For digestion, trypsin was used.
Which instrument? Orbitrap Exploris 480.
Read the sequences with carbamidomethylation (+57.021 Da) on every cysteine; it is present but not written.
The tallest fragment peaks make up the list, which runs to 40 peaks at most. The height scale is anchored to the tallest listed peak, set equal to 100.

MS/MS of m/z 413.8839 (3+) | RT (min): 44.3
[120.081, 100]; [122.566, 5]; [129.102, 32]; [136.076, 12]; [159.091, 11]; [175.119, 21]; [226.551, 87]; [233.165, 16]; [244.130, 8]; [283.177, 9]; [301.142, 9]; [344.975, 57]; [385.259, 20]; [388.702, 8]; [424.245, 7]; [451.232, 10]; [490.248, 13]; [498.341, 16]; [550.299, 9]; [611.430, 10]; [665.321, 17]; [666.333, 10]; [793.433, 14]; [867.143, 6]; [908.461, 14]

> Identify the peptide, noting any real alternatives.
  FLADKDVFER	very high, 99%

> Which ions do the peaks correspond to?
120.081 = imm(F), 175.119 = y1, 665.321 = y5, 233.165 = a2, 908.461 = y7, 793.433 = y6, 490.248 = y8(2+), 451.232 = y3, 550.299 = y4, 244.130 = int DK, 388.702 = y6-NH3(2+)